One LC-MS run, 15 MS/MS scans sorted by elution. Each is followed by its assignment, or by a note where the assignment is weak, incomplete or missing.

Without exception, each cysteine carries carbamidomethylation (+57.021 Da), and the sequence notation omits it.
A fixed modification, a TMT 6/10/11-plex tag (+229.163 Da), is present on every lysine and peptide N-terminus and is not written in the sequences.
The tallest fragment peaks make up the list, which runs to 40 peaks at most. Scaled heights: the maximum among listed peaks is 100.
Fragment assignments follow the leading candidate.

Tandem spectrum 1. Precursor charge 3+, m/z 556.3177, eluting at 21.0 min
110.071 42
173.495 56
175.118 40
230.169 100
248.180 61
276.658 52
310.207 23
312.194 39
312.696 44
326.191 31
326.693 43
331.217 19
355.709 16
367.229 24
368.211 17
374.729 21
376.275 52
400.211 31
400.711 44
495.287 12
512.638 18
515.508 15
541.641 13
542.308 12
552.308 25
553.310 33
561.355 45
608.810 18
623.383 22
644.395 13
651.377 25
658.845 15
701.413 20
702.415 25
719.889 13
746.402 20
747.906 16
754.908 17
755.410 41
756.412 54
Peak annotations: 175.118 is y1, 230.169 is tag ion, 310.207 is y3^2, 331.217 is b1, 374.729 is y4^2
What it could be:
1) TLSGTTEESKR | 90%

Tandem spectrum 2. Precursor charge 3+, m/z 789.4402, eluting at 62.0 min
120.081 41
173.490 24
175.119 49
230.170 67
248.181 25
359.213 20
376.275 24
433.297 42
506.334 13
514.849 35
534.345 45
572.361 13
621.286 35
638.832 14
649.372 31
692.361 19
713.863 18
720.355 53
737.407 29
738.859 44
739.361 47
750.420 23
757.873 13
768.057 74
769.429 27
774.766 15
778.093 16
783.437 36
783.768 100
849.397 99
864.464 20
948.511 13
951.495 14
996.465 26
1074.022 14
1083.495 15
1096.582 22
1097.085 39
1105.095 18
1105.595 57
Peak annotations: 175.119 is y1, 230.170 is tag ion, 359.213 is b1, 506.334 is y6-NH3^2, 514.849 is y6^2, 572.361 is y7^2, 738.859 is b10-H2O^2, 739.361 is b10-NH3^2, 783.437 is parent-H2O^3, 783.768 is parent-NH3^3, 864.464 is b5
What it could be:
1) ELTYQTEEDRKNILR | 45%
2) ELTYQTEEDRKNLLR | 45%
Leucine and isoleucine cannot be told apart here.
Looks chimeric with: SCSGVEFSTSGSSNTDTGK/3 at m/z 789.38, with 376.275 is y1, 433.297 is y2, 534.345 is y3, 621.286 is b4, 649.372 is y4, 720.355 is b5, 750.420 is y5, 849.397 is b6, 951.495 is y7, 996.465 is b7, 1083.495 is b8

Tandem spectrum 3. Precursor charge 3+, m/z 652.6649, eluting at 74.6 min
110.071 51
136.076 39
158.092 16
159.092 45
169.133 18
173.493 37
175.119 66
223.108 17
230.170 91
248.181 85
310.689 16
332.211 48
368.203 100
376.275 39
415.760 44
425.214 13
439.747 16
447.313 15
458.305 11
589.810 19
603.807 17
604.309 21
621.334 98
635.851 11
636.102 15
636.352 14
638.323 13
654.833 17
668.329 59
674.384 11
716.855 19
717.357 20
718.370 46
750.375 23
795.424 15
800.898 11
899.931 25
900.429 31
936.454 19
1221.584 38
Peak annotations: 136.076 is imm. Y, 158.092 is y1-NH3, 159.092 is imm. W, 175.119 is y1, 230.170 is tag ion, 310.689 is b3^2, 368.203 is b4^2, 425.214 is y3, 603.807 is b8^2, 604.309 is y5-NH3, 621.334 is y5, 668.329 is b9^2, 716.855 is b10^2, 717.357 is b10^2 iso1, 718.370 is b4-NH3, 750.375 is y6, 800.898 is b12-H2O^2, 936.454 is y7, 1221.584 is y10
What it could be:
1) AYRDPSTWEPVSYR | 99%

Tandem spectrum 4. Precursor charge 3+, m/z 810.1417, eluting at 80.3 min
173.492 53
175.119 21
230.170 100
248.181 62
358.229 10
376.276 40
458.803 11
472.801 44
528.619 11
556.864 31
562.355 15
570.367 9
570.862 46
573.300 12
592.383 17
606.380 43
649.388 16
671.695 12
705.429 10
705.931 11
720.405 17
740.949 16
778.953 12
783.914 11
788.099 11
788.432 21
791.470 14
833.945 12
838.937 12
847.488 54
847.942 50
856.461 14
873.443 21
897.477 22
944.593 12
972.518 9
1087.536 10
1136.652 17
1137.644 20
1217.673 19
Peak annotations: 230.170 is tag ion, 358.229 is b2, 376.276 is y1, 472.801 is b6^2, 562.355 is y2, 570.862 is b8^2, 606.380 is b9^2, 649.388 is y3, 705.429 is b11^2, 705.931 is b11^2 iso1, 740.949 is b12^2, 791.470 is b13^2, 847.488 is y5, 944.593 is b6, 1217.673 is y9
What it could be:
1) GAATGKPVAPTATPTSWK | 99%

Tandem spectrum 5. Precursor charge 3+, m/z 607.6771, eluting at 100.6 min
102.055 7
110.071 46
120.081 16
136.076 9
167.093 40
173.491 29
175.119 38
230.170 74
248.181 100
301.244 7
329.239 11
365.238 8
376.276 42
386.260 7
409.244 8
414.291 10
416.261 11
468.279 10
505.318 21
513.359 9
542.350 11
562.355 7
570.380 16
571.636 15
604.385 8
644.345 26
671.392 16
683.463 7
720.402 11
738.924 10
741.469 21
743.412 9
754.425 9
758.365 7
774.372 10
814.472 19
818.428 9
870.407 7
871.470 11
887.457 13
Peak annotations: 102.055 is imm. E, 230.170 is tag ion, 376.276 is y1, 414.291 is b2, 505.318 is y2, 542.350 is b3, 604.385 is y3, 671.392 is b4, 754.425 is b5-CH4SO, 818.428 is b5
What it could be:
1) ALQEM(+15.99)LANTVEK | 99%

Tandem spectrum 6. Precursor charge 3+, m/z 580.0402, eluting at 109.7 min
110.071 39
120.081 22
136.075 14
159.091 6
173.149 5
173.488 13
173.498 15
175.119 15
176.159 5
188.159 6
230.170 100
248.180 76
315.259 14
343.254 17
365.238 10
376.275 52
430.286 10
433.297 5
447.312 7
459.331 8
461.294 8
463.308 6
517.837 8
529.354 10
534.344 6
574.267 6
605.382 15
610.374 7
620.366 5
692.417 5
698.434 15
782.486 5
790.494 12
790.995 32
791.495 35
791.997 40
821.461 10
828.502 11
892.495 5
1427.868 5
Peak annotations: 136.075 is imm. Y, 230.170 is tag ion, 315.259 is a1, 343.254 is b1, 376.275 is y1, 430.286 is b2, 459.331 is y4^2, 529.354 is b3, 605.382 is y6^2, 692.417 is b4, 698.434 is y8^2, 821.461 is b5, 892.495 is b6
What it could be:
1) LSVYEALKK | 99%

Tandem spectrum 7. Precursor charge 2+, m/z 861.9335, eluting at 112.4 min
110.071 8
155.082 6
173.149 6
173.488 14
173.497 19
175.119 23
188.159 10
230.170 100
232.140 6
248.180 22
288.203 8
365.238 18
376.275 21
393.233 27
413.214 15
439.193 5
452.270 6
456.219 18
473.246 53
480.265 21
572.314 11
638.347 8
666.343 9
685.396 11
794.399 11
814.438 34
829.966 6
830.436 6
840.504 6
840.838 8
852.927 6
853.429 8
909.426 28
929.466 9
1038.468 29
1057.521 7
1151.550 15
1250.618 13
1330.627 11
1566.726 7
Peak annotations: 155.082 is internal PG, 175.119 is y1, 230.170 is tag ion, 232.140 is y2, 365.238 is a1, 393.233 is b1, 452.270 is a2, 456.219 is y5-NH3, 473.246 is y5, 480.265 is b2, 572.314 is y6, 638.347 is a3, 666.343 is b3, 685.396 is y7, 794.399 is b4, 814.438 is y8, 852.927 is parent-H2O^2, 853.429 is parent-H2O^2 iso1, 909.426 is b5, 929.466 is y9, 1038.468 is b6, 1057.521 is y10, 1151.550 is b7, 1250.618 is b8, 1330.627 is y12
What it could be:
1) YSWQDEIVPGSGR | 99%

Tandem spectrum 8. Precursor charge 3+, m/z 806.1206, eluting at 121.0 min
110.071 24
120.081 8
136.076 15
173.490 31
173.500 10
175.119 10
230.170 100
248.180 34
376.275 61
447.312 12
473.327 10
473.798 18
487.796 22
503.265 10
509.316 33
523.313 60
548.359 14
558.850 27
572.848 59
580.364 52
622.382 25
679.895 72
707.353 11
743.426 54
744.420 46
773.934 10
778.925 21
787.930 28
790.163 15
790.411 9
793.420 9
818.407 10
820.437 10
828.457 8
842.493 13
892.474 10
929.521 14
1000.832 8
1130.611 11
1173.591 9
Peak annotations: 120.081 is imm. F, 136.076 is imm. Y, 230.170 is tag ion, 376.275 is y1, 487.796 is b4^2, 523.313 is b5^2, 572.848 is b6^2, 580.364 is y3, 622.382 is b7^2, 679.895 is b8^2, 743.426 is y4, 744.420 is b9^2, 778.925 is b10-H2O^2, 787.930 is b10^2, 828.457 is b11-H2O^2, 842.493 is y5, 929.521 is y6, 1173.591 is y8
What it could be:
1) IKNCAVVDESVYGFK | 99%
Looks chimeric with: SEGGFIWACK/2 at m/z 806.93, with 503.265 is b3, 707.353 is b5, 793.420 is y4, 820.437 is b6

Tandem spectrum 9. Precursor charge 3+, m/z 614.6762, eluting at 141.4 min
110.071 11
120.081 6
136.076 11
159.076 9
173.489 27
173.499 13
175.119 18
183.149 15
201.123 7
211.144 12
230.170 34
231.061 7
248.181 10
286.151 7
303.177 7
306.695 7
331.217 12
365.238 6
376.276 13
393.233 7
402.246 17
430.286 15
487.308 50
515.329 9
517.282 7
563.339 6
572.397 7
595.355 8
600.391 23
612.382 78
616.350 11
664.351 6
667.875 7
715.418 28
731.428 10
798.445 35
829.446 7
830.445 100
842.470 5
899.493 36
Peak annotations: 159.076 is internal TG, 175.119 is y1, 183.149 is internal PL-CO, 211.144 is internal PL, 230.170 is tag ion, 231.061 is internal DD, 286.151 is y2-NH3, 303.177 is y2, 306.695 is y5^2, 331.217 is b1, 402.246 is y3, 430.286 is b2, 487.308 is b3, 515.329 is y4, 572.397 is a4, 595.355 is y5-NH3, 600.391 is b4, 612.382 is y5, 715.418 is b5, 798.445 is y7, 830.445 is b6, 899.493 is y8
What it could be:
1) TVGIDDITGEPLVQR | 99%

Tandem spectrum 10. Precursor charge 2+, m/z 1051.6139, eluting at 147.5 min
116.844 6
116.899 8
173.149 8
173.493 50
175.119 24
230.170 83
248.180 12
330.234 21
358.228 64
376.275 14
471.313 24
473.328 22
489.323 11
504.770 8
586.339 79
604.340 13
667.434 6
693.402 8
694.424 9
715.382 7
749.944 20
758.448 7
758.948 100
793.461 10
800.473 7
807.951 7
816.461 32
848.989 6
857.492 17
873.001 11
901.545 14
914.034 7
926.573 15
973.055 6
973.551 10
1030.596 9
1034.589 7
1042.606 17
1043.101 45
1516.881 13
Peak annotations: 175.119 is y1, 230.170 is tag ion, 330.234 is a1, 358.228 is b1, 471.313 is b2, 586.339 is b3, 604.340 is y5, 693.402 is b8^2, 694.424 is y10^2, 715.382 is b4, 749.944 is b9^2, 758.948 is y11^2, 793.461 is b10^2, 807.951 is y12-NH3^2, 816.461 is y12^2, 857.492 is b11^2, 873.001 is y13^2, 901.545 is y8, 914.034 is b12^2, 1030.596 is y9, 1042.606 is parent-H2O^2, 1043.101 is parent-NH3^2, 1516.881 is y11
What it could be:
1) QLDEKEALISQLTR | 99%

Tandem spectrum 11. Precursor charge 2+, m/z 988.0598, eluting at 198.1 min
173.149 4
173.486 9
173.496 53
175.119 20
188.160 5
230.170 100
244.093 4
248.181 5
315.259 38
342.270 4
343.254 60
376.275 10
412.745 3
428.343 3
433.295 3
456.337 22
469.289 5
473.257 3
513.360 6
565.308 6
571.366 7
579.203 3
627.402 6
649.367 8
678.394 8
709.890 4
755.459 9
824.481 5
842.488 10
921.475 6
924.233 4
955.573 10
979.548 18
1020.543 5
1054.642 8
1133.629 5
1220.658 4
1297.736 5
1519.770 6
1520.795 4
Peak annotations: 175.119 is y1, 230.170 is tag ion, 244.093 is internal NE, 315.259 is a1, 343.254 is b1, 428.343 is a2, 456.337 is b2, 513.360 is b3, 565.308 is y5, 627.402 is b4, 678.394 is y6, 755.459 is b5, 824.481 is b6-H2O, 842.488 is b6, 921.475 is y8, 955.573 is b7, 979.548 is parent-NH3^2, 1020.543 is y9, 1054.642 is b8, 1133.629 is y10, 1220.658 is y11, 1297.736 is b10, 1519.770 is y14
What it could be:
1) IIGNQSLVNELAFTAR | 99%

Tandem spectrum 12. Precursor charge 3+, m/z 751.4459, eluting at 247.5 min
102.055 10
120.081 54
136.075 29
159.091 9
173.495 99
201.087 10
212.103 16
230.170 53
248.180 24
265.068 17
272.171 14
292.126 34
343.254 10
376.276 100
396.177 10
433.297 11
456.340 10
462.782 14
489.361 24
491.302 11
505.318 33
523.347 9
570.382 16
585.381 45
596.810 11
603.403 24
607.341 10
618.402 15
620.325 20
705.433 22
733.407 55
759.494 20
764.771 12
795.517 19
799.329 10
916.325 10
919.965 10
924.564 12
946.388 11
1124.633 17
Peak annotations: 102.055 is imm. E, 230.170 is tag ion, 343.254 is b1, 376.276 is y1, 456.340 is b2, 489.361 is y2, 585.381 is b3, 603.403 is y3, 759.494 is y5, 795.517 is b5, 924.564 is b6, 1124.633 is b8
What it could be:
1) LLEPLEAEIQQGVNLK | 99%

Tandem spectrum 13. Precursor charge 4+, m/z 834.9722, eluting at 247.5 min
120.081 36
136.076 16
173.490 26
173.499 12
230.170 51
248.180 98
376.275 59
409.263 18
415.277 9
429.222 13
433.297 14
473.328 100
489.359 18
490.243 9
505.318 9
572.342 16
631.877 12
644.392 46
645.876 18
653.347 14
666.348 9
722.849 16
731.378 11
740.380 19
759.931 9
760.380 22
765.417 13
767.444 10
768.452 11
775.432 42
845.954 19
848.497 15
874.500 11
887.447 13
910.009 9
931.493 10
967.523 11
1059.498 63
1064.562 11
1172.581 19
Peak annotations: 120.081 is imm. F, 230.170 is tag ion, 376.275 is y1, 409.263 is b3^2, 415.277 is y5^2, 473.328 is y2, 572.342 is b7^2, 645.876 is b8^2, 759.931 is b10^2, 767.444 is y11^2, 845.954 is b12^2, 910.009 is y14^2, 967.523 is y15^2
What it could be:
1) KTEPATGFIDGDLIESFLDISRPK | 90%

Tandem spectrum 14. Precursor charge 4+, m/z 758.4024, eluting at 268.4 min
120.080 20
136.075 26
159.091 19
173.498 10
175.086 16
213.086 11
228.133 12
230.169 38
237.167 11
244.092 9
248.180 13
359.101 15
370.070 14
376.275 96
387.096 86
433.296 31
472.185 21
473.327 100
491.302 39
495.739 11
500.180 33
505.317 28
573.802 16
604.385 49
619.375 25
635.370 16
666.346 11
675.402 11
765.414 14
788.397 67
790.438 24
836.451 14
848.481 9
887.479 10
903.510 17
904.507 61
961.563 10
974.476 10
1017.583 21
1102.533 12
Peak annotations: 120.080 is imm. F, 136.075 is imm. Y, 228.133 is internal LGG, 230.169 is tag ion, 237.167 is y2^2, 376.275 is y1, 473.327 is y2, 675.402 is b4, 903.510 is b6
What it could be:
1) FQGLDLNEELYLGGYPDYGAIPK | 60%

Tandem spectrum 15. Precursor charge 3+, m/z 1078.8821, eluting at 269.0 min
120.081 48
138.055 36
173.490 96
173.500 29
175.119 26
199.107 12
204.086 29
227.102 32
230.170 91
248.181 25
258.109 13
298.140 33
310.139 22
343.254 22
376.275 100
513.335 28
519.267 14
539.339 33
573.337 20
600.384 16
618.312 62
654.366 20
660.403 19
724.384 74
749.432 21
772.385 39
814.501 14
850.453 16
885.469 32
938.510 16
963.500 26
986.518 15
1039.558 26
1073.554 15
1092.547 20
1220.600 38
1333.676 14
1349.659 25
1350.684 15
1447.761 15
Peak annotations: 120.081 is imm. F, 230.170 is tag ion, 298.140 is internal PEA, 343.254 is b1, 376.275 is y1, 513.335 is y2, 618.312 is b3, 660.403 is y3, 772.385 is b5, 885.469 is b6, 963.500 is y6, 986.518 is b7, 1073.554 is b8, 1349.659 is b10
What it could be:
1) ICDPGLTSFEPEALGNLVEGMDFHK | 99%

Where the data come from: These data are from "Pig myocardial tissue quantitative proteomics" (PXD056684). The sample was obtained from Sus scrofa domesticus. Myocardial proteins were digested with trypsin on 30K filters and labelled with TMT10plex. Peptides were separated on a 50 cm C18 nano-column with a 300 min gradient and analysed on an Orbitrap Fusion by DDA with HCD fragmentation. Conditions of this sample: strain: Large White; material: myocardial tissue. Proteins were subjected to digestion with trypsin. Acquisition details: instrument Orbitrap Fusion, fragmentation HCD.